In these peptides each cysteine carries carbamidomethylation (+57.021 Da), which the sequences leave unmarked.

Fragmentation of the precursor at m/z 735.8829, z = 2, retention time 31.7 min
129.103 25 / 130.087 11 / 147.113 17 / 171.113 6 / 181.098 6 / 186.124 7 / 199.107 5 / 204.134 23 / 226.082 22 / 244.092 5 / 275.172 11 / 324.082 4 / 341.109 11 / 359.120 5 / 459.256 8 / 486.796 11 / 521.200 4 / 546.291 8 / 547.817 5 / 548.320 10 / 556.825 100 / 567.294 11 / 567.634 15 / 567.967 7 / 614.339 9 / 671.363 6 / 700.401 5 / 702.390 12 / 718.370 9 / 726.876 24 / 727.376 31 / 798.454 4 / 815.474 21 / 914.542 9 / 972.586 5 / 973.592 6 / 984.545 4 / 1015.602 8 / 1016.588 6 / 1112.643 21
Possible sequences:
1. ENDPTVLRSPSAGK: very high, 99%
Modifications: none
Elemental formula: C61H103N19O23
Theoretical neutral mass: 1469.7474 Da
Mass error: +2.6 ppm
Share of listed intensity explained: 80%
Protein: Acetyl-CoA carboxylase 2 (ACACB, O00763)
Protein's organism: Homo sapiens
Precursor neutral mass: 1469.751 Da
Order not shown by the fragments: P4-T5, P10-S11
Fragment annotation: {"556.825": "y11++", "727.376": "parent-H2O++ iso1", "129.103": "y1-H2O+", "726.876": "parent-H2O++", "204.134": "y2+", "226.082": "b2-H2O+", "815.474": "y8+", "1112.643": "y11+", "147.113": "y1+", "702.390": "y7+", "275.172": "y3+", "130.087": "y1-NH3+", "341.109": "b3-H2O+", "614.339": "y12++", "914.542": "y9+", "546.291": "y6+", "459.256": "y5+", "186.124": "y2-H2O+", "181.098": "int PT-H2O", "671.363": "y13++", "171.113": "int PT-CO", "547.817": "y11-H2O++", "244.092": "b2+", "199.107": "int PT", "359.120": "b3+", "798.454": "y8-NH3+"}

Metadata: This one is from Homo sapiens. Sample conditions: method: Q Exactive, LC-MS/MS. The protease used was trypsin. Frag. method: HCD.